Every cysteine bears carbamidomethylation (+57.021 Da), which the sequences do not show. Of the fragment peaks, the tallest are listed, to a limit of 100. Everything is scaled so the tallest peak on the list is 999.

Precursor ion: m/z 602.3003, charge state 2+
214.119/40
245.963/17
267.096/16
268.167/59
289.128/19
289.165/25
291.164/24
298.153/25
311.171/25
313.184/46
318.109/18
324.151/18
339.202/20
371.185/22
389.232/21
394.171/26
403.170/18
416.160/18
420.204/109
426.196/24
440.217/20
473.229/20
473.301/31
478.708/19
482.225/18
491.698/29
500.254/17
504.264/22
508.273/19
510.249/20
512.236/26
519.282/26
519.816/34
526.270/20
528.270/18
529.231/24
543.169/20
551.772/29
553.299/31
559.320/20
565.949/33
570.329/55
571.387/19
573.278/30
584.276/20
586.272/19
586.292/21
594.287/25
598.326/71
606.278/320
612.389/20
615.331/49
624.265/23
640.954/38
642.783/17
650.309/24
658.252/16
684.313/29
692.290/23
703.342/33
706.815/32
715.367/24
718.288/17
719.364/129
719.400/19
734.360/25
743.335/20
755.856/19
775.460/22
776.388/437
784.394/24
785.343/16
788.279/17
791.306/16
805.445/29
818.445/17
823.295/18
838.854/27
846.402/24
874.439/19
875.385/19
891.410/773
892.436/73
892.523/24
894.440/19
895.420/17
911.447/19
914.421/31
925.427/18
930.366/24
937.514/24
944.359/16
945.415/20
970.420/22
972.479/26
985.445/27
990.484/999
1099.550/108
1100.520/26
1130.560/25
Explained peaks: y8 (990.48), y7 (891.41), y6 (776.39), y4 (606.28), y5 (719.36), y3 (420.20), b6 (598.33), a6 (570.33), b3 (313.18), b2 (214.12), y8-18 (972.48), y2 (289.17), b7 (784.39), y3-17 (403.17)
Peptide call: NVVDGLWMNR
Certainty: 99%
PTMs: none; Chemical formula: C52H82N16O15S; Error: -0.5 ppm; Matched intensity: 59%; Bonds covered: 7 of 9; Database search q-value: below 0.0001; Protein: Exopolyphosphatase GppA (CCNA_01686, A0A0H3C8J7); Residues: 270-279; Neutral mass: 1202.586 Da

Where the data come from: organism=Caulobacter vibrioides NA1000. Conditions of this sample: strain: NA1000; material: whole cells. The digest was prepared with trypsin. The measurements were made on timsTOF Pro.